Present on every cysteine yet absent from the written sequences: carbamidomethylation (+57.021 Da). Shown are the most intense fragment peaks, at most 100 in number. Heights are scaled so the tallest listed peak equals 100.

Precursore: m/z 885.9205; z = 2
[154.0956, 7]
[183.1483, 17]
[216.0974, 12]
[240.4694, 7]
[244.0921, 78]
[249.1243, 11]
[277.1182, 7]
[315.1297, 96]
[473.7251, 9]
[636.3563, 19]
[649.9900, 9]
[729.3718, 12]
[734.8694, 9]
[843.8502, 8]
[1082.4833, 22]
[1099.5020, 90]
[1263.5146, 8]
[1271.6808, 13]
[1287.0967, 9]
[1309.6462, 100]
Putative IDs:
  NEAFPIPYSEFNNTK, probability 0.90
Monoisotopic mass: 1769.8261 Da
Matched intensity: 77%
Bonds covered: 4 of 14
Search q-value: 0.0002
Order not fixed by the main ion series: N1-E2, P5-I6, P7-K15
Annotated peaks:
216.0974 → a2+
244.0921 → b2+
249.1243 → int EF-CO
277.1182 → int EF
315.1297 → b3+
1082.4833 → y9-NH3+
1099.5020 → y9+
1309.6462 → y11+

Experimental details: Material from Flavobacterium johnsoniae was analysed. Sample conditions: strain: CJ1827 (streptomycin-resistant derivative of ATCC 17061); material: cell lysate; medium: Casitone Yeast Extract (CYE); extract: anti-GFP co-immunoprecipitation after DSSO cross-linking. Proteins were proteolysed with trypsin. The data come from Q Exactive Plus. The software merged each recognised isotope cluster into one peak at charge 1.